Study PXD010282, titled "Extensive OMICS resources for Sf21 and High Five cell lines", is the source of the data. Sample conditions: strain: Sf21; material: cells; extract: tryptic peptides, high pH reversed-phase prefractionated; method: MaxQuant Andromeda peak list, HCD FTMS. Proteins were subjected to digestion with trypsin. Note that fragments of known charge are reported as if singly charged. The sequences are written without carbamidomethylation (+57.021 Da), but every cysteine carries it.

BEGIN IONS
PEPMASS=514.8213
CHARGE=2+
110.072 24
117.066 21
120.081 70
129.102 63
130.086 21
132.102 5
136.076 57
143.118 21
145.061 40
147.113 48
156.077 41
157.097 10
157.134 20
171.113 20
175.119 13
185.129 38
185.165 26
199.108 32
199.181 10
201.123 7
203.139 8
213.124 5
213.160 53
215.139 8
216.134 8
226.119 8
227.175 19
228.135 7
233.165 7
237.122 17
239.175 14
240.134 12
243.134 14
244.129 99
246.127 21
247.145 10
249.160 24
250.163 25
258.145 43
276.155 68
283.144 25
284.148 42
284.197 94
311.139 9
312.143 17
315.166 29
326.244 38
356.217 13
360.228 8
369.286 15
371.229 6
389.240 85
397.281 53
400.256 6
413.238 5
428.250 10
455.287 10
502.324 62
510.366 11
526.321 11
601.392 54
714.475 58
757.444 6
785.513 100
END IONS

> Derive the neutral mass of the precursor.
The value is 1027.628 Da, the product of (m/z − 1.00728) and 2.

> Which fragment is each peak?
147.113 y1 +K
276.155 y2 +E
389.240 y3 +L
502.324 y4 +I
601.392 y5 +V
714.475 y6 +L
785.513 y7 +A
145.061 b2 +SG
244.129 b3 +V
315.166 b4 +A
428.250 b5 +L
129.102 y1-H2O
130.086 y1-NH3
258.145 y2-H2O
371.229 y3-H2O
226.119 b3-H2O
117.066 a2
216.134 a3
400.256 a5
143.118 int. VA-CO
157.097 int. GV
157.134 int. AL-CO
171.113 int. VA
185.129 int. AL
185.165 int. LV-CO
199.181 int. IL-CO
213.160 int. LV
215.139 int. LE-CO
227.175 int. IL
228.135 int. GVA
243.134 int. LE
284.197 int. VAL
326.244 int. LVI
356.217 int. ILE
397.281 int. ALVI
455.287 int. VILE

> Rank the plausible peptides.
SGVALVILEK
How sure: 99%

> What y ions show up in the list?
y1, y2, y3, y4, y5, y6 and y7.

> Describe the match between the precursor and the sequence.
Against the calculated m/z of 514.8211, the error is +0.3 ppm.

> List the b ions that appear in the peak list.
b2, b3, b4 and b5.